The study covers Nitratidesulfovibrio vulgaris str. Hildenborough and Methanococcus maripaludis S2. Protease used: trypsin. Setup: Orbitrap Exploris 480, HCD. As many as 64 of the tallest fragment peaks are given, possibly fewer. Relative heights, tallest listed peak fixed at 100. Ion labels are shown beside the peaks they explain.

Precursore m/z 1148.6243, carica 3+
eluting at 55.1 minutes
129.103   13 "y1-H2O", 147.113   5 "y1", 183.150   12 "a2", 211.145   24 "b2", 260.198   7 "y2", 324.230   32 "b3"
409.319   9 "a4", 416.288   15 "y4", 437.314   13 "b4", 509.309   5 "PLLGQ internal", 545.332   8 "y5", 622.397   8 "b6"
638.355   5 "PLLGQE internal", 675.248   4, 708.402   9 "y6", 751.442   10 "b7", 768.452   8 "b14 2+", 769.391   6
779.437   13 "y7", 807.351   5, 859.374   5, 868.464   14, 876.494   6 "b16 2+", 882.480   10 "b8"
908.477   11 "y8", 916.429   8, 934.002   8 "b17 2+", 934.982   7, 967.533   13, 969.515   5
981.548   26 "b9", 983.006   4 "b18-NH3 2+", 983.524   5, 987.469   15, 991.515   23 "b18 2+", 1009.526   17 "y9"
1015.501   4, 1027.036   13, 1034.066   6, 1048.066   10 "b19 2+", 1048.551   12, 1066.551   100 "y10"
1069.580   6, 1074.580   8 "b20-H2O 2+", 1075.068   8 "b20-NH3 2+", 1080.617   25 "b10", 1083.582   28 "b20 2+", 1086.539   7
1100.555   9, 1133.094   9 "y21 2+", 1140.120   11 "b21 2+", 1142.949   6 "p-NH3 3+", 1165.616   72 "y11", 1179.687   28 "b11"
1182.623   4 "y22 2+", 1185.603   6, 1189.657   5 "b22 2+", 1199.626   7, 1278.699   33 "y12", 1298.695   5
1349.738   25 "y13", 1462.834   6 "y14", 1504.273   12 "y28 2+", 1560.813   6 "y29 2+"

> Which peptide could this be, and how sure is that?
1) IPLLGQEMVVVKLDTDDDLAIVGTEAYEGVIK: 0.98

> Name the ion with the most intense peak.
Peak m/z 1066.551 -> y10: the last 10 residues (GTEAYEGVIK), charge 1+.